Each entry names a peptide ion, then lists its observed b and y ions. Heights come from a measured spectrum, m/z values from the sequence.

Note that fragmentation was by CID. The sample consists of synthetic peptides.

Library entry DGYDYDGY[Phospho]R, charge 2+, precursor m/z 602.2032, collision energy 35
  175.12[4] y1+
  336.12[20] b3+
  377.13[2] y5++
  418.15[11] y2+
  434.65[3] y6++
  451.15[39] b4+
  475.17[39] y3+
  516.18[42] y7++
  544.69[18] y8++
  590.20[67] y4+
  614.21[15] b5+
  729.24[19] b6+
  753.26[72] y5+
  786.26[3] b7+
  868.29[100] y6+
  1029.29[10] b8+
  1031.35[4] y7+

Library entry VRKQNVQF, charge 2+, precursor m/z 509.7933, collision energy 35
  166.09[25] y1+
  256.18[14] b2+
  256.67[2] b4++
  294.14[35] y2+
  313.69[5] b5++
  363.22[11] b6++
  382.21[3] y6++
  384.27[11] b3+
  393.21[6] y3+
  427.25[86] b7++
  460.26[10] y7++
  512.33[1] b4+
  626.37[19] b5+
  635.31[2] y5+
  725.44[100] b6+
  763.41[11] y6+
  853.50[19] b7+

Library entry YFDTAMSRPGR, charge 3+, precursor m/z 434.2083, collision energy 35
  286.67[2] y5++
  311.14[50] b2+
  329.19[4] y3+
  438.23[19] y8++
  495.74[100] y9++
  569.28[83] y10++

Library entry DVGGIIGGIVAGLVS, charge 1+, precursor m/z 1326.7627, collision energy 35
  669.36[2] b8+
  772.46[2] y9+
  782.44[11] b9+
  881.51[12] b10+
  885.54[2] y10+
  952.55[17] b11+
  1009.57[16] b12+
  1112.67[3] y13+
  1122.65[66] b13+
  1221.72[100] b14+

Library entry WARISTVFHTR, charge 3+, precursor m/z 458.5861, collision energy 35
  175.12[6] y1+
  207.62[12] b3++
  258.12[3] b2+
  276.17[22] y2+
  280.65[38] y4++
  330.18[13] y5++
  358.20[5] b6++
  380.71[4] y6++
  407.73[5] b7++
  413.23[65] y3+
  414.22[15] b3+
  424.22[4] y7++
  481.27[3] b8++
  527.31[3] b4+
  549.80[14] b9++
  558.82[6] y9++
  560.29[100] y4+
  594.34[30] y10++
  600.32[6] b10++
  614.34[7] b5+
  659.36[9] y5+
  715.39[29] b6+
  760.41[2] y6+
  814.46[34] b7+
  961.53[9] b8+